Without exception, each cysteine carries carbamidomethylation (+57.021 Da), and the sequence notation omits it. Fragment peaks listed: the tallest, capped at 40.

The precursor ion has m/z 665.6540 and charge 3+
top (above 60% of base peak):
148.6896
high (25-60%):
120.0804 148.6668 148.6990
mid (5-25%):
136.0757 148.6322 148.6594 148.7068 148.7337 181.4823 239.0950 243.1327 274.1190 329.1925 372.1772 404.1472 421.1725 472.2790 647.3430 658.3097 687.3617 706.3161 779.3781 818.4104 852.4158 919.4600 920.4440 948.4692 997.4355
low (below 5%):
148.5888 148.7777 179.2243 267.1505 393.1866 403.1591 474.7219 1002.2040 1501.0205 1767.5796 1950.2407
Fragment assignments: immonium F = 120.0804 | b3-H2O = 274.1190 | y4 = 472.2790 | y11 2+ = 658.3097 | y6 = 687.3617 | y7 = 818.4104 | y14 2+ = 852.4158 | y8 = 919.4600
Sequence: GSFFLQHCVTMNTPVEK
Certainty: 0.90
Other possibilities: none close
Modifications: only the fixed ones | Chemical formula: C88H135N23O26S2 | Precursor error: +0.6 ppm | Bond coverage: 6 of 16 | Protein: Leucine-rich PPR motif-containing protein, mitochondrial (LRPPRC, P42704) | Cleavage: one end was not made by the enzyme | Order not shown by the fragments: G1-F3, F4-Q6, H7-V9, N12-T13, P14-K17

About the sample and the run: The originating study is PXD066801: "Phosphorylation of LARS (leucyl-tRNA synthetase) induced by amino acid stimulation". Species of origin: Homo sapiens. The study asks which post-translational modifications leucyl-tRNA synthetase (LARS) acquires when cells are stimulated with amino acids, linked to its lysosomal, mTORC1-activating role. FLAG-tagged LARS expressed in HEK293T cells was affinity-purified after 24 h amino acid starvation or after 1 h amino acid restimulation, and the LARS gel band was analysed for phosphorylation. Sample conditions: strain: HEK293T; material: cells; genotype: overexpression of FLAG-tagged LARS; extract: anti-FLAG affinity purification, in-gel digest of LARS band. Proteins were digested with trypsin. The instrument was Orbitrap Eclipse.